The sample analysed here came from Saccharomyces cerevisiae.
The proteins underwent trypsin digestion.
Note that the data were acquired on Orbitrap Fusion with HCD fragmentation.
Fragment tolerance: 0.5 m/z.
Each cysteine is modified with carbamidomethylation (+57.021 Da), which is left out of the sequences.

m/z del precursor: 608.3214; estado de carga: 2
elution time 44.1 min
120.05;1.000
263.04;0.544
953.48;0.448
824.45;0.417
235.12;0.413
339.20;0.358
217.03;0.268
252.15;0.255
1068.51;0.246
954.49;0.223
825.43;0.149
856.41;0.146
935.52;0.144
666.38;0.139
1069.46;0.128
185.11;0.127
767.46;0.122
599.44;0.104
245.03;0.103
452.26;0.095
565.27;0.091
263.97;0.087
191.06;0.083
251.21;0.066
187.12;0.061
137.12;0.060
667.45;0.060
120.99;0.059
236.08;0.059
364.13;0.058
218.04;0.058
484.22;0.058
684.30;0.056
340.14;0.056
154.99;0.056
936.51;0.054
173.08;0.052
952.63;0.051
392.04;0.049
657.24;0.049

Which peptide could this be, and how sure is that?
FDEGTTLLSPK(+8.01) - 99%

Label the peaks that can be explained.
b2 (263.04) | y9 (953.48) | y8 (824.45) | a2 (235.12) | y3 (339.20) | y2 (252.15) | y10 (1068.51) | y9 13C (954.49) | y8 13C (825.43) | y9-H2O (935.52) | y6 (666.38) | y10 13C (1069.46) | y7 (767.46) | parent-H2O^2+ (599.44) | b2-H2O (245.03) | y4 (452.26) | y5 (565.27) | y1-H2O (137.12) | y6 13C (667.45) | a3 (364.13) | y1 (154.99) | b3 (392.04)

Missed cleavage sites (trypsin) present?
The peptide contains none.